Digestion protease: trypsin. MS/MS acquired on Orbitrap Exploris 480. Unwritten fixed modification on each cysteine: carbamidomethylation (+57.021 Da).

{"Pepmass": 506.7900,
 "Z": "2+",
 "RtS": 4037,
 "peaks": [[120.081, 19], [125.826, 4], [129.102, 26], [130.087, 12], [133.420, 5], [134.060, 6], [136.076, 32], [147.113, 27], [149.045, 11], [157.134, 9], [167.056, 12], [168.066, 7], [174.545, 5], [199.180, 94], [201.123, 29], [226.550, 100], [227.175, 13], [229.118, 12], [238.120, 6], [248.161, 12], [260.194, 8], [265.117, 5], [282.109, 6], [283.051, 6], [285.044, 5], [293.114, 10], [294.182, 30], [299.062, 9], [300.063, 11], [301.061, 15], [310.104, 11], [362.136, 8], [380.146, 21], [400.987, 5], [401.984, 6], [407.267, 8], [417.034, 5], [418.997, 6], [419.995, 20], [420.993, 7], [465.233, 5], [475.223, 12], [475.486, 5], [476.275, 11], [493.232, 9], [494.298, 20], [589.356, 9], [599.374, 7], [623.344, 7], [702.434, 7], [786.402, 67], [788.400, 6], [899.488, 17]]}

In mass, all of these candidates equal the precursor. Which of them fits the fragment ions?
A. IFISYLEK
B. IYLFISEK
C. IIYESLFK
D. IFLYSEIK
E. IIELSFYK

Candidate C, IIYESLFK. Tally of matched b and y ions: 2 for A, 4 for B, 8 for C, 4 for D and 4 for E.

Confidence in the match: high
Peak annotations:
| m/z | ion |
|---|---|
| 120.081 | imm F |
| 129.102 | y_1-H2O+ |
| 130.087 | y_1-NH3+ |
| 136.076 | imm Y |
| 147.113 | y_1+ |
| 199.180 | a_2+ |
| 201.123 | internal SL |
| 227.175 | b_2+ |
| 265.117 | internal YE-CO |
| 293.114 | internal YE |
| 294.182 | y_2+ |
| 362.136 | internal YES-H2O |
| 380.146 | internal YES |
| 407.267 | y_3+ |
| 493.232 | internal IYES |
| 494.298 | y_4+ |
| 623.344 | y_5+ |
| 786.402 | y_6+ |
| 899.488 | y_7+ |